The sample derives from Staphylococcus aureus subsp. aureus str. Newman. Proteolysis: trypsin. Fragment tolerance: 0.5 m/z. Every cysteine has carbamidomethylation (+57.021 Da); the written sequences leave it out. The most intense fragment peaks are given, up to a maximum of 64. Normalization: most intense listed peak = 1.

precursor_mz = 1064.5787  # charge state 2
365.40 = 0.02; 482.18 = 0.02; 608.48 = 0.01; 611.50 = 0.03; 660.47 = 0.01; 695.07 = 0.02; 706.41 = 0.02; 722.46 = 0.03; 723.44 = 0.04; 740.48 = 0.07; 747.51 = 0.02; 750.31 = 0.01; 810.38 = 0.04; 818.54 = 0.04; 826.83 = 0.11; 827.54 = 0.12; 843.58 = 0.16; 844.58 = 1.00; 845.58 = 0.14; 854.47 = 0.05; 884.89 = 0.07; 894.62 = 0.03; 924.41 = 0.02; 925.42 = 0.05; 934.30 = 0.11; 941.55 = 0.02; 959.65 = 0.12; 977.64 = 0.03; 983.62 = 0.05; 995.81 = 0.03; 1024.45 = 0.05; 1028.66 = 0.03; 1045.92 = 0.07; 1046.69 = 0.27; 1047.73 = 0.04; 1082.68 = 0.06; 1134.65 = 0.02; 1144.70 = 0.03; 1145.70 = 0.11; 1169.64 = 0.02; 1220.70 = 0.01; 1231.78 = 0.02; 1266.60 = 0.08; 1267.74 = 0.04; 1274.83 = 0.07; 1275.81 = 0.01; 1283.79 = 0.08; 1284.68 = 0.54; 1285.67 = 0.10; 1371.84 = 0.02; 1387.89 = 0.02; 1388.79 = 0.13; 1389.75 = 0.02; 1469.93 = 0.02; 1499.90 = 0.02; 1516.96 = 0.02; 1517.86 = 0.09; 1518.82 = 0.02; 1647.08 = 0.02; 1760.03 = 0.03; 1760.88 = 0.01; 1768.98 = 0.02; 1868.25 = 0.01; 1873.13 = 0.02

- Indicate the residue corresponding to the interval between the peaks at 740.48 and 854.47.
  Delta = 113.99; match: asparagine (N) (residue mass 114.04).

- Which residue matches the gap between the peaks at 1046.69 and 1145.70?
  The gap amounts to 99.01; the matching residue is valine (V) at residue mass 99.07.

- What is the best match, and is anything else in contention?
  FIVDK(+8.01)ENEVSDPK(+8.01)ELIAR(+10.01)
Chance of being right: 99%

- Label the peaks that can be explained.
  722.46 b6-H2O
723.44 b6-NH3
740.48 b6
747.51 y6
818.54 y14-H2O(2+)
827.54 y7-NH3 or y14(2+)
844.58 y7
845.58 y7 M+1
854.47 b7
941.55 y8-H2O
959.65 y8
983.62 b8
1028.66 y9-H2O
1046.69 y9
1047.73 y9 M+1
1082.68 b9
1145.70 y10
1169.64 b10
1266.60 b11-H2O
1274.83 y11
1275.81 y11 M+1
1284.68 b11
1285.67 b11 M+1
1388.79 y12
1389.75 y12 M+1
1517.86 y13 or b13
1647.08 b14
1760.03 b15
1760.88 b15 M+1
1873.13 b16

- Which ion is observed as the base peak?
  At m/z 844.58 the ion is y7, which denotes the last 7 residues (PKELIAR), charge 1+.

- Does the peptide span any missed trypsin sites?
  None.

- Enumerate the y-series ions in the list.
  y6, y7, y8, y9, y10, y11 and y12.